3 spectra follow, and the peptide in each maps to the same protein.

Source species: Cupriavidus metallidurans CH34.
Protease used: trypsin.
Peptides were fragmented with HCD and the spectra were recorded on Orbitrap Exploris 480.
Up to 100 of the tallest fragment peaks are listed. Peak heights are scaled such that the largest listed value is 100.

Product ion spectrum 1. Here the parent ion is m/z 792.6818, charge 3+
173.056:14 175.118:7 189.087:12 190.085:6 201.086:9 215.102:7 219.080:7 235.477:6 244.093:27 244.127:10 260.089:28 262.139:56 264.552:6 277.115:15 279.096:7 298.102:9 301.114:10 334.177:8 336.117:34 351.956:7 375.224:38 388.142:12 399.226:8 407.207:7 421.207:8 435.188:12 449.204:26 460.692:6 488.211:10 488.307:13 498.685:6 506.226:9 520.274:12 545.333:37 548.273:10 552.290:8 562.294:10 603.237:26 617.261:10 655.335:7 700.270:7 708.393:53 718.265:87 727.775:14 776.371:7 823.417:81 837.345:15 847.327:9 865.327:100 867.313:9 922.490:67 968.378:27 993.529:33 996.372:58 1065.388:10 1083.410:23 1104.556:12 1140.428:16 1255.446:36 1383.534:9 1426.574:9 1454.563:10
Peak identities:
- 262.139: y2
- 375.224: y3
- 488.307: y4
- 545.333: y5
- 708.393: y6
- 823.417: y7
- 922.490: y8
- 993.529: y9
- 488.211: b4
- 603.237: b5
- 718.265: b6
- 865.327: b7
- 996.372: b8
- 498.685: b8^2
- 1083.410: b9
- 1140.428: b10
- 1255.446: b11
- 1383.534: b12
- 1454.563: b13
- 727.775: b13^2
- 244.127: y2-H2O
- 1104.556: y10-NH3
- 552.290: y10-H2O^2
- 847.327: b7-H2O
- 1065.388: b9-H2O
- 189.087: a2
- 968.378: a8
- 173.056: int GD
- 215.102: int VD
- 219.080: int MS
- 244.093: int DQ
- 260.089: int SGD
- 279.096: int DY
- 301.114: int GDQ
- 334.177: int YGL
- 336.117: int DYG
- 399.226: int GLID
- 435.188: int VDYG
- 449.204: int AVDY
Ranking: {"DTDRDN(deam)FMSGDQAVDYGLIDK": 0.99}

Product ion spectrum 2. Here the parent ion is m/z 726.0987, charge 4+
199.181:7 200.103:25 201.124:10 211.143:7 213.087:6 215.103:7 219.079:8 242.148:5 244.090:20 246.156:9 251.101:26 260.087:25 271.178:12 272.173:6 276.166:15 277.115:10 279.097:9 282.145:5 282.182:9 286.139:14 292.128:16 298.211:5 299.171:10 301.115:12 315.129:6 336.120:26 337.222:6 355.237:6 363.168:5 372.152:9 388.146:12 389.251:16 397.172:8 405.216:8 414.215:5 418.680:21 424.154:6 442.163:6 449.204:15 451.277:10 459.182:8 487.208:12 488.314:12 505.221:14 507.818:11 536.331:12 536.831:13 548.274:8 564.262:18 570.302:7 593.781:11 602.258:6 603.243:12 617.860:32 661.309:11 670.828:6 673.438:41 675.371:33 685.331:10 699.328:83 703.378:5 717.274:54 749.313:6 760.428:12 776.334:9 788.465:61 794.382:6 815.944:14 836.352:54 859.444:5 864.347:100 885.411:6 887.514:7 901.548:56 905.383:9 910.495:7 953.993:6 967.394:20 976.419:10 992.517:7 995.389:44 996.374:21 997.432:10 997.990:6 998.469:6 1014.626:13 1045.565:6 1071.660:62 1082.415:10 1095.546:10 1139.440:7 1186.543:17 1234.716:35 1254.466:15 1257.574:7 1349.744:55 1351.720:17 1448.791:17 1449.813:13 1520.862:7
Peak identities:
- 276.166: y2
- 389.251: y3
- 488.314: y4
- 673.438: y5
- 337.222: y5^2
- 788.465: y6
- 901.548: y7
- 451.277: y7^2
- 1014.626: y8
- 507.818: y8^2
- 1071.660: y9
- 536.331: y9^2
- 1234.716: y10
- 617.860: y10^2
- 1349.744: y11
- 675.371: y11^2
- 1448.791: y12
- 760.428: y13^2
- 910.495: y16^2
- 953.993: y17^2
- 603.243: b5
- 717.274: b6
- 864.347: b7
- 995.389: b8
- 1082.415: b9
- 1139.440: b10
- 1254.466: b11
- 815.944: y14-NH3^2
- 836.352: a7
- 967.394: a8
- 200.103: int QA
- 215.103: int VD
- 219.079: int MS
- 251.101: int DY-CO
- 260.087: int SGD
- 279.097: int DY
- 286.139: int AVD
- 299.171: int QAV
- 301.115: int GDQ
- 315.129: int DQA
- 336.120: int DYG
- 372.152: int GDQA
- 388.146: int SGDQ
- 449.204: int AVDY
- 536.831: y9^2 iso1
Ranking: {"DTDRDNFMSGDQAVDYGLIDK(cam)VITR": 0.90}

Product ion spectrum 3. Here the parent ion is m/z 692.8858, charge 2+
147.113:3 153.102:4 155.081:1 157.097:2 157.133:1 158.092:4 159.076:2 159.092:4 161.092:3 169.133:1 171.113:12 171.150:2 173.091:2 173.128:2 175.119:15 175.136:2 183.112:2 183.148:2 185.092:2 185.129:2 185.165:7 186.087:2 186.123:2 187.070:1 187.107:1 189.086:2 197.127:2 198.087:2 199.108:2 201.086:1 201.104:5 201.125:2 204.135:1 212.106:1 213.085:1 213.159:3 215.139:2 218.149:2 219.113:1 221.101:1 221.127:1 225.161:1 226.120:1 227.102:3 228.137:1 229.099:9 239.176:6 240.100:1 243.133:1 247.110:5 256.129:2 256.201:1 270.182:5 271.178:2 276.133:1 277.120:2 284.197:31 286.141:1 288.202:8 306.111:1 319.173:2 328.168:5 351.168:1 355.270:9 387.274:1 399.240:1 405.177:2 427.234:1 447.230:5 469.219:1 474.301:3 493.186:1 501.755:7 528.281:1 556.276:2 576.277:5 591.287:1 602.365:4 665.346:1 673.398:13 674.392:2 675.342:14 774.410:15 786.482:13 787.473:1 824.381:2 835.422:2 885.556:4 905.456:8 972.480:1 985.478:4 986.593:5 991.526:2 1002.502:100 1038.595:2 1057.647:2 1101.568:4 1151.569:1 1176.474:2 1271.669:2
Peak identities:
- 175.119: y1
- 319.173: y3
- 447.230: y4
- 576.277: y5
- 675.342: y6
- 774.410: y7
- 905.456: y8
- 1002.502: y9
- 501.755: y9^2
- 1101.568: y10
- 1271.669: y12
- 171.113: b2
- 284.197: b3
- 158.092: y1-NH3
- 985.478: y9-NH3
- 153.102: b2-H2O
- 256.201: a3
- 169.133: int VP-CO
- 185.165: int LV-CO
- 197.127: int VP
- 201.104: int PM-CO
- 213.159: int LV
- 229.099: int PM
- 270.182: int GLV
- 328.168: int VPM
- 427.234: int VPMV
- 556.276: int PMVVE
Ranking: {"LGLVPMVVEQSGR": 0.99}

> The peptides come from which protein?
ATP-dependent Clp protease proteolytic subunit (clpP, Q1LM62).

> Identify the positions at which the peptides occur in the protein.
LGLVPMVVEQSGR (23-35), DTDRDNFMSGDQAVDYGLIDK (190-210), DTDRDNFMSGDQAVDYGLIDKVITR (190-214).

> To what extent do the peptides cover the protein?
38 of 216 residues covered (18%).